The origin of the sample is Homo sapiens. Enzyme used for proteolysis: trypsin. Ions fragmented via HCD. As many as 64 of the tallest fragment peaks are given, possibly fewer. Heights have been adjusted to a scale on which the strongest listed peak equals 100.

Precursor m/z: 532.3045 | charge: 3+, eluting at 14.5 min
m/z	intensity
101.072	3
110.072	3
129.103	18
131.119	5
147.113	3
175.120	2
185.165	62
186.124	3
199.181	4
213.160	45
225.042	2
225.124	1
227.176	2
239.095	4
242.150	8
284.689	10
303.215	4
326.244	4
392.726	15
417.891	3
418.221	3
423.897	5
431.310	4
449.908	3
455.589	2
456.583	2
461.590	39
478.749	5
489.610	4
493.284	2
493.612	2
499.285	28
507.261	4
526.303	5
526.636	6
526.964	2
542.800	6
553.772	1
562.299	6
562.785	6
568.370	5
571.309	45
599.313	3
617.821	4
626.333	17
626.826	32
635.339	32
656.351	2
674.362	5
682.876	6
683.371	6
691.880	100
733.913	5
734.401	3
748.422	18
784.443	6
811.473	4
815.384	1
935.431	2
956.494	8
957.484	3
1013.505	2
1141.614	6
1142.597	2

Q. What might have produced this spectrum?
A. VLLQGKGDSEHKRK
Certainty: 90%

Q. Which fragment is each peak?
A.
mz,ion
101.072,imm Q
110.072,imm H
129.103,y1-18
147.113,y1
185.165,a2
186.124,int GK
199.181,int LL-28
213.160,b2
227.176,int LL
242.150,int LQ
284.689,y4^2+
303.215,y2
326.244,b3
392.726,y6^2+
423.897,y11^3+
431.310,y3
461.590,y12^3+
478.749,y8^2+
499.285,y13^3+
526.303,precursor-18^3+
526.636,precursor-17^3+
542.800,y9^2+
562.299,y10-18^2+
568.370,y4
571.309,y10^2+
626.333,y11-18^2+
626.826,y11-17^2+
635.339,y11^2+
682.876,y12-18^2+
683.371,y12-17^2+
691.880,y12^2+
748.422,y13^2+
784.443,y6
811.473,b8
956.494,y8
1141.614,y10